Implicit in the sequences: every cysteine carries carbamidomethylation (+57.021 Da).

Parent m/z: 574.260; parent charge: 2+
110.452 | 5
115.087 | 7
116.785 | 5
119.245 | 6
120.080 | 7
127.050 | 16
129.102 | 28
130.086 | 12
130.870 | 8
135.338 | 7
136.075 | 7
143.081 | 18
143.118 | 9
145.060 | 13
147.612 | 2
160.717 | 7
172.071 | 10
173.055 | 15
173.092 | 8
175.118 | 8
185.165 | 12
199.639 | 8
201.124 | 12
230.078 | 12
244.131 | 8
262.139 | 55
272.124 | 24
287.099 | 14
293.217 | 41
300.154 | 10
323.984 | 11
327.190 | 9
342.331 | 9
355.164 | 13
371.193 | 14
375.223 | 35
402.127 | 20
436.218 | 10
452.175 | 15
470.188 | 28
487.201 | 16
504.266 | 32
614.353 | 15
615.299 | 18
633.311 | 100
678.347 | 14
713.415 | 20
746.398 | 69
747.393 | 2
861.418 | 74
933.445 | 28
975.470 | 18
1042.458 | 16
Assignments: y2 = 262.139; y3 = 375.223; y4 = 504.266; y5 = 633.311; y6 = 746.398; y7 = 861.418; y8 = 975.470; b2 = 173.055; b3 = 287.099; b4 = 402.127; y1-18 = 129.102; y1-17 = 130.086; y2-18 = 244.131; y5-18 = 615.299; a2 = 145.060; int. GN = 172.071; int. ND = 230.078; int. DLEE = 487.201
Suggested sequence: DGNDLEEIDK
Match probability: 0.99
Competing matches: none close
Mods: none | Share of listed intensity explained: 56% | Bond coverage: 7 of 9

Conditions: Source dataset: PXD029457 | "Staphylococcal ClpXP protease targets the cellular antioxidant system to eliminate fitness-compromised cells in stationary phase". Organism: Staphylococcus aureus. Digestion protease: trypsin. Instrument of acquisition: Orbitrap Fusion Lumos.